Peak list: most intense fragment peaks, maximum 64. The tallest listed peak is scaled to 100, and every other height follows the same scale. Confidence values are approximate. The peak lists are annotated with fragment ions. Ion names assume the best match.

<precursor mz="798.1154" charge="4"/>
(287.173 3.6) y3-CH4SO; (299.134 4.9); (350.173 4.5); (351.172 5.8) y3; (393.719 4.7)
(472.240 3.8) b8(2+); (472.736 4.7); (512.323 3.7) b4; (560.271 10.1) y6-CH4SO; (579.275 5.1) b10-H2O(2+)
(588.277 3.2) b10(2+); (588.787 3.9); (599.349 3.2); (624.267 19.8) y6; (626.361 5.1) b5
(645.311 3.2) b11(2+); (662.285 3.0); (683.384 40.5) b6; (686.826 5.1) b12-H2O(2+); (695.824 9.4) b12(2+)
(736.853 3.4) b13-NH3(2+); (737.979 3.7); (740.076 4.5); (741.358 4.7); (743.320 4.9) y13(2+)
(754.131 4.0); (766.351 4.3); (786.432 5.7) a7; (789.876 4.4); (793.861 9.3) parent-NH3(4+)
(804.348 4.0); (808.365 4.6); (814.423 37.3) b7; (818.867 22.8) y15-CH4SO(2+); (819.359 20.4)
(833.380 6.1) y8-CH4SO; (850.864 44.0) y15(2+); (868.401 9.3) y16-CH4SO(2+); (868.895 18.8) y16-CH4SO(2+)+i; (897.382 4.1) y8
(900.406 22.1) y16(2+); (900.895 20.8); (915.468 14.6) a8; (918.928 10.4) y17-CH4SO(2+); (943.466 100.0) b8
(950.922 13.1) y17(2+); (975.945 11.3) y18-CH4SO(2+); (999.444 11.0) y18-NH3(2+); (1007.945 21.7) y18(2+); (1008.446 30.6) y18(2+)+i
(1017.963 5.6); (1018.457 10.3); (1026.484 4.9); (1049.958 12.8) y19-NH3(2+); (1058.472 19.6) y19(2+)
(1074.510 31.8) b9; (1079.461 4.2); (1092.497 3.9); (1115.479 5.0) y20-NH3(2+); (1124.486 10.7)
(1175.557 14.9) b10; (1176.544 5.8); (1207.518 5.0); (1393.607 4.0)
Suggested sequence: IRIENGMEMTNTVSQERTSDC(cam)IGSEGM(ox)K
Probability correct: 0.99
Mods: carbamidomethylation on C21 and oxidation on M27; Chemical formula: C125H213N39O50S4; Theoretical neutral mass: 3188.4206 Da; Backbone bonds with an ion: 14 of 27; Protein: AT-rich interactive domain-containing protein 4A (ARID4A, P29374); Location: 869-896; Order not shown by the fragments: I1-E4, S14-Q15, E16-D20, C21-I22, G23-E25, G26-K28

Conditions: Sample species: Homo sapiens. The sample: strain: U2OS; treatment: hydroxyurea; time: 2 h; extract: His10-SUMO-2 conjugate purification (denaturing). The digestion used trypsin. Which fragmentation method? HCD.